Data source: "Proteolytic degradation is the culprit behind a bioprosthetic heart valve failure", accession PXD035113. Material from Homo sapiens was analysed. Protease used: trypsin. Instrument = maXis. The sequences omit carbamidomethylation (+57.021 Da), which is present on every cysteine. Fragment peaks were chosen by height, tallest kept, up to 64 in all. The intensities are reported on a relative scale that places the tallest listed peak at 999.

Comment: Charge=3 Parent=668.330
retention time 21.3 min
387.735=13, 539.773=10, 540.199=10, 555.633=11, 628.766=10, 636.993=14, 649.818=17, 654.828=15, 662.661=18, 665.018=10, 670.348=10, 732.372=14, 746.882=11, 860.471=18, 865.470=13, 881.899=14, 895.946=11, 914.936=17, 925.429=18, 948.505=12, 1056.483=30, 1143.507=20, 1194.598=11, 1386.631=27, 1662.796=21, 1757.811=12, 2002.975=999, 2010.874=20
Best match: [-18.0106]-ETEGLRQEMSKDLEEVK
Reliability: unlikely
Lower-ranked matches: none
Precursor neutral mass: 2001.968 Da
Matched peaks: 539.773 -> y9(2+), 662.661 -> parent-NH3(3+), 732.372 -> y6, 860.471 -> y7, 895.946 -> y15(2+), 925.429 -> b8, 1056.483 -> b9, 1143.507 -> b10, 1386.631 -> b12, 1757.811 -> b15, 2002.975 -> parent